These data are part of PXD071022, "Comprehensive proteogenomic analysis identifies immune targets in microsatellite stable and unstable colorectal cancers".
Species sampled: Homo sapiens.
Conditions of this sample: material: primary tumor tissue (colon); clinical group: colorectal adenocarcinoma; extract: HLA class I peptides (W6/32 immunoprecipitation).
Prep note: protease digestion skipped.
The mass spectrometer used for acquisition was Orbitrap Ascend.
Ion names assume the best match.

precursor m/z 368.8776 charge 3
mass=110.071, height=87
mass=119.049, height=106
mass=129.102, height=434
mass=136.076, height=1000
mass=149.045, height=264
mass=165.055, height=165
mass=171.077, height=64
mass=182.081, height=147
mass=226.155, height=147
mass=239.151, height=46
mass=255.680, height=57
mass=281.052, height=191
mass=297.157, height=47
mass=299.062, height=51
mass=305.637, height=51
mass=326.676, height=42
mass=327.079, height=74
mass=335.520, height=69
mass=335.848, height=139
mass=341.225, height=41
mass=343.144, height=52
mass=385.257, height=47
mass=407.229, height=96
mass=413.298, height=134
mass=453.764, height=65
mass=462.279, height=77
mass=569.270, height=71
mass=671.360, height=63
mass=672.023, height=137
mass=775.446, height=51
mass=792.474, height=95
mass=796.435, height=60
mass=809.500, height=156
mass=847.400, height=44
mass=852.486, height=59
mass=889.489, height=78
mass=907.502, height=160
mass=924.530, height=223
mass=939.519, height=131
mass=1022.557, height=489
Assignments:
| m/z | ion |
|---|---|
| 182.081 | y1 +Y |
| 129.102 | b2²⁺ +KK |
| 385.257 | b3 +Q |
| 341.225 | b6²⁺ +KPA |
| 809.500 | b7 +Q |
| 462.279 | b8²⁺ +N |
| 792.474 | b7-NH3 |
| 453.764 | b8-NH3²⁺ |
| 297.157 | int PAQ |
| 136.076 | imm Y |
Interpretation: KKQKPAQNY, secure
Molecular formula: C49H81N15O14
Monoisotopic mass: 1103.6087 Da
Precursor error: +2.0 ppm
Bond coverage: 5 of 8
Organism: Homo sapiens
Measured neutral mass: 1103.611 Da